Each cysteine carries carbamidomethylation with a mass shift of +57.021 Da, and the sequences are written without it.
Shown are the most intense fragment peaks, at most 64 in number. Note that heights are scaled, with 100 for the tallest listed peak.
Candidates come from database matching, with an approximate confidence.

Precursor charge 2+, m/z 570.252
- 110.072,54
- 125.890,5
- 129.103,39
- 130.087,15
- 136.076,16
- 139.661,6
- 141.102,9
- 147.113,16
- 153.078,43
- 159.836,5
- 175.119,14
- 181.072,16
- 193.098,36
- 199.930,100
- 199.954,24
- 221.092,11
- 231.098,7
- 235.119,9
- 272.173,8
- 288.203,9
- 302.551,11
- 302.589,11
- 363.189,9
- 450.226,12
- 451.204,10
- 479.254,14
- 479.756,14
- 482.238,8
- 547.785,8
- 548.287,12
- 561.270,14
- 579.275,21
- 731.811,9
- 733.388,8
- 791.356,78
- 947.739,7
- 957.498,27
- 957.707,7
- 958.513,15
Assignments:
y1 +R	175.119
y4 +STS	450.226
y5 +E	579.275
y7 +PD	791.356
b2 +GY	221.092
y5-H2O	561.270
y8-H2O++	451.204
a2	193.098
immonium Y	136.076
First choice: GYQPDESTSR
ID confidence: 99%
PTMs: none
Formula: C46H70N14O20
Theoretical neutral mass: 1138.4891 Da
Share of listed intensity explained: 29%
Bond coverage: 5 of 9
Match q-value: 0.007
From protein: Vitellogenin (GEV33_007113, A0A8J6HJW5)
Position in protein: 3520-3529
Protein's organism: Tenebrio molitor
Neutral mass: 1138.489 Da

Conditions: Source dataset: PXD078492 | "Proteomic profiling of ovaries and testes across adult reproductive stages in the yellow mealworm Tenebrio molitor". Source species: Tenebrio molitor. Experimental condition: material: ovary; time: 1 days post-eclosion. Proteins were proteolysed with trypsin. Measured on Q Exactive HF (HCD).